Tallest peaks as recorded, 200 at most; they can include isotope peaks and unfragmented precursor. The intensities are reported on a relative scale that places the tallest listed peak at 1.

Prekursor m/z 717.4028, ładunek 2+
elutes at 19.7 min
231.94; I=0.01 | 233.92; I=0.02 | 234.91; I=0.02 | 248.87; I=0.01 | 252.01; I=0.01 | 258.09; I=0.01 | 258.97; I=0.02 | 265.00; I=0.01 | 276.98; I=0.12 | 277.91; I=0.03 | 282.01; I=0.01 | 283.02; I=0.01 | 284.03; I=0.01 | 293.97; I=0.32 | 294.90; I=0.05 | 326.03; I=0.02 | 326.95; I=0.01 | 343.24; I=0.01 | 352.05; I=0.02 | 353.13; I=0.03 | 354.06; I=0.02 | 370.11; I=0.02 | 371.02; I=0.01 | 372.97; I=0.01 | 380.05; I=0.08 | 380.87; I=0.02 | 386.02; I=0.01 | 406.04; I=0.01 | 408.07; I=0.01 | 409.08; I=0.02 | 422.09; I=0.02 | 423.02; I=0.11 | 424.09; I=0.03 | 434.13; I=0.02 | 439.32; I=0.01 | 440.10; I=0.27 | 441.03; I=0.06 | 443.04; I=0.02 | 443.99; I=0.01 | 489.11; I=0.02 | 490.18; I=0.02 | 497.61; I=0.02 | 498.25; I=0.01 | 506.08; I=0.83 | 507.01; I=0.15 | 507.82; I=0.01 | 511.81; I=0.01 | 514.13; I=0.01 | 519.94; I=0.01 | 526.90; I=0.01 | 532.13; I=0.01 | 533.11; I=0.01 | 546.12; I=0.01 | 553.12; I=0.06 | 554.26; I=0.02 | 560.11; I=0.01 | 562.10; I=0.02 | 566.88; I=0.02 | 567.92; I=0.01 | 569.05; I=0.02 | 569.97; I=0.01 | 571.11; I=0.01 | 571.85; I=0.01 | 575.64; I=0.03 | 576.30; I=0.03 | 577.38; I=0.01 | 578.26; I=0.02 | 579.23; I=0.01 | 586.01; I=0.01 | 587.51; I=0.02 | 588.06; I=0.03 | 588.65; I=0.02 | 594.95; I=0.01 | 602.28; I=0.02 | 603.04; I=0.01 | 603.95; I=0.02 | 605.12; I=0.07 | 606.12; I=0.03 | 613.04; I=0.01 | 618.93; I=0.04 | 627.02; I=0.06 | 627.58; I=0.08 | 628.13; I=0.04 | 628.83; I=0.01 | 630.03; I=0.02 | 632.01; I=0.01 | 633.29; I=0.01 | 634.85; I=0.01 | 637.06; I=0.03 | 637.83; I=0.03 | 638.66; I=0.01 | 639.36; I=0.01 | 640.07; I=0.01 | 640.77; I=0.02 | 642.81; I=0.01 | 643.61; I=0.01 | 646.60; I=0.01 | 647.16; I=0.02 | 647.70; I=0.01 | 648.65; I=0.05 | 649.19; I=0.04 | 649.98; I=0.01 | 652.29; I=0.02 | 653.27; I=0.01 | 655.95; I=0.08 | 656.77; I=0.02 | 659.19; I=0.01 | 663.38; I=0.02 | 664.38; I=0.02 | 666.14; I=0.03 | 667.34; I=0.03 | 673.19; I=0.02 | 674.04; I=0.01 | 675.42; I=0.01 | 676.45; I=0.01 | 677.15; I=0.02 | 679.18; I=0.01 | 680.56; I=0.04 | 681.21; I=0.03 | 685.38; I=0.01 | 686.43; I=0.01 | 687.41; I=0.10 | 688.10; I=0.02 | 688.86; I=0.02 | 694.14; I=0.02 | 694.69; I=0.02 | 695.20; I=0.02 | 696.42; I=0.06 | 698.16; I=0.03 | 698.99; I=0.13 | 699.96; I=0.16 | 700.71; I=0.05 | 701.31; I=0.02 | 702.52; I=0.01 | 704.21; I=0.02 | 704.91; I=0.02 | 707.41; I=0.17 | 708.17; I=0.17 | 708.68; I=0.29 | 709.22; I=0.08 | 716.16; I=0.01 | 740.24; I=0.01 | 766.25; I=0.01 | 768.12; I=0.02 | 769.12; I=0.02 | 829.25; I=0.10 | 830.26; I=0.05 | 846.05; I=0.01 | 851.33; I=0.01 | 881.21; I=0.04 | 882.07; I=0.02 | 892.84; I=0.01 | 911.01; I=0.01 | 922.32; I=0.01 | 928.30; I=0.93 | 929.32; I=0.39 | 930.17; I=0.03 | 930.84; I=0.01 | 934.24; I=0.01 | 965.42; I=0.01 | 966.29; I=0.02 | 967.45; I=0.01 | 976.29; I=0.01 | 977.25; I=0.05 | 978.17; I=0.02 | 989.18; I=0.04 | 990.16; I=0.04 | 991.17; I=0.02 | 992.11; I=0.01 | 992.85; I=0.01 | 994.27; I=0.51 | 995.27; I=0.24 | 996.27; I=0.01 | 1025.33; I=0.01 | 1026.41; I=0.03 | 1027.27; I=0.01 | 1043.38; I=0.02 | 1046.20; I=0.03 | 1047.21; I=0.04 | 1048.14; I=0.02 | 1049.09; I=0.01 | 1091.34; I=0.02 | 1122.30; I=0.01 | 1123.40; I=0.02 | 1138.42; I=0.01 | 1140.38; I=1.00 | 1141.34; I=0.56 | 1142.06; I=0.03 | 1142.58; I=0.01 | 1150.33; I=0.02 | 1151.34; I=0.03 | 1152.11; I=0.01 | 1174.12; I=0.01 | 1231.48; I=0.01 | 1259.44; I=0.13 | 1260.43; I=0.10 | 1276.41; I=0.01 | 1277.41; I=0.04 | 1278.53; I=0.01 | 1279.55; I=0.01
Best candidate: HRPDVYLLPPAR
Chance of being right: 0.99
Intensity explained: 64%
Bond coverage: 9 of 11
Specificity: one end was not made by the enzyme
Order not fixed by the main ion series: P9-A11
Fragment ions:
  276.98 b(2)-NH3
  293.97 b(2)
  423.02 y(4)-NH3
  424.09 y(4)-NH3 M+1
  440.10 y(4)
  441.03 y(4) M+1
  506.08 b(4)
  507.01 b(4) M+1
  553.12 y(5)
  554.26 y(5) M+1
  588.06 b(5)-NH3
  605.12 b(5)
  606.12 b(5) M+1
  648.65 y(11)^2
  666.14 y(6)
  708.17 prec-H2O^2
  768.12 b(6)
  829.25 y(7)
  830.26 y(7) M+1
  881.21 b(7)
  882.07 b(7) M+1
  928.30 y(8)
  929.32 y(8) M+1
  966.29 a(8)
  977.25 b(8)-NH3
  978.17 b(8)-NH3 M+1
  994.27 b(8)
  995.27 b(8) M+1
  1026.41 y(9)-NH3
  1027.27 y(9)-NH3 M+1
  1043.38 y(9)
  1123.40 y(10)-NH3
  1140.38 y(10)
  1141.34 y(10) M+1
  1259.44 b(11)
  1260.43 b(11) M+1

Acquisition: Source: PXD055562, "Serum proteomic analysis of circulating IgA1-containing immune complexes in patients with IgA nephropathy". Taxonomy: Homo sapiens. Proteins were subjected to digestion with trypsin. Instrument: LTQ Orbitrap Velos. MS2 resolution: low (0.5 m/z tolerance).